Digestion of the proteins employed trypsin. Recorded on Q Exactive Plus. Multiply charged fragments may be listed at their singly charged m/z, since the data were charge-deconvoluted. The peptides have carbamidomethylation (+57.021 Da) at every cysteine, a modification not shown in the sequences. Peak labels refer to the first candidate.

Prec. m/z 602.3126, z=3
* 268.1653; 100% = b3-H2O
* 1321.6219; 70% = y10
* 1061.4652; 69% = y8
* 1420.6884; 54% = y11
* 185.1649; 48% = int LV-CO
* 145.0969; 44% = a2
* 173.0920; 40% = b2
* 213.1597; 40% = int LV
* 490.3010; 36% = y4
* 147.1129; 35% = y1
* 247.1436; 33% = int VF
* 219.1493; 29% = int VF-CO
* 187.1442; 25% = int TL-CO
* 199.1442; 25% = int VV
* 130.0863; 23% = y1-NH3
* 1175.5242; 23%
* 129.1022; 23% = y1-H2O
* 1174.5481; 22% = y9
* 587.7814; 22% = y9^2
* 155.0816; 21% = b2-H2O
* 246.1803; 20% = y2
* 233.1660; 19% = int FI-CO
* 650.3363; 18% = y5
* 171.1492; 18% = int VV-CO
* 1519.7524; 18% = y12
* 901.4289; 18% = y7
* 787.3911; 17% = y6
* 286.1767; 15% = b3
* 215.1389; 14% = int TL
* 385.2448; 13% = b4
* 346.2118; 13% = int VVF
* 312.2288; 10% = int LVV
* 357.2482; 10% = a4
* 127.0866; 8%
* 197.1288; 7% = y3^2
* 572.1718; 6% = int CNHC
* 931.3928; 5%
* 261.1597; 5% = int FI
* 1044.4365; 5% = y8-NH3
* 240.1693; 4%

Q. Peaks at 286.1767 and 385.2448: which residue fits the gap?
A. That is a gap of 99.0681, so it matches valine (V) (residue mass 99.0684).

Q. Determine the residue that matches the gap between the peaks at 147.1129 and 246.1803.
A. The gap equals 99.0674 and corresponds to valine (V), which has a residue mass of 99.0684.

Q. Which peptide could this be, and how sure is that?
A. ATLVVFICNHCPFVK
Reliability: high

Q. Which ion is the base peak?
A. The annotation at m/z 268.1653 is b3-H2O, which stands for the first 3 residues (ATL), charge 1+ after loss of water.

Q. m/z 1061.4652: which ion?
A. The m/z 1061.4652 peak is y8, meaning the last 8 residues (CNHCPFVK), charge 1+.